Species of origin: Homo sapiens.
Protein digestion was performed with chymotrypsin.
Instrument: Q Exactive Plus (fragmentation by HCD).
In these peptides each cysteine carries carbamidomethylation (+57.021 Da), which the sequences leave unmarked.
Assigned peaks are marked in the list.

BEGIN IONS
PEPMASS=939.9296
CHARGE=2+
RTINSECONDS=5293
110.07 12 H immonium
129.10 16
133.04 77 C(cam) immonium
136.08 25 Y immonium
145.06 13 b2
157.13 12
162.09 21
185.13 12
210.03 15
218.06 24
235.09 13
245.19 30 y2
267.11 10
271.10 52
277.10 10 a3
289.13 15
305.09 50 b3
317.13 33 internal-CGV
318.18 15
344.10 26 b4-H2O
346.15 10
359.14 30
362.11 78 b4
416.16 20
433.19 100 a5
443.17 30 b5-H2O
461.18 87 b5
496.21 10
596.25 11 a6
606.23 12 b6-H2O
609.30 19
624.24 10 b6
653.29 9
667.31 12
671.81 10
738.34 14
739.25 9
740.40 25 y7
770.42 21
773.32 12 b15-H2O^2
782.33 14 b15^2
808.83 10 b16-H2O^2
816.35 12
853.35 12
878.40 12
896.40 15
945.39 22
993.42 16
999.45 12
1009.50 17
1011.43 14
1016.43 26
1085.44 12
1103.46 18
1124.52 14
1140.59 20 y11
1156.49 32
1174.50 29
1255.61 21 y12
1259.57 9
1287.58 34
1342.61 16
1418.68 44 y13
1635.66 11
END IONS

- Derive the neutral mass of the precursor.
  1877.845 Da, obtained as 2 × (m/z − 1.00728).

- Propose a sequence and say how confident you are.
  1) SGCGVYDGTEIHEASAIL (0.99)

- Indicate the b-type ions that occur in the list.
  b2, b3, b4, b5, b6 and b15.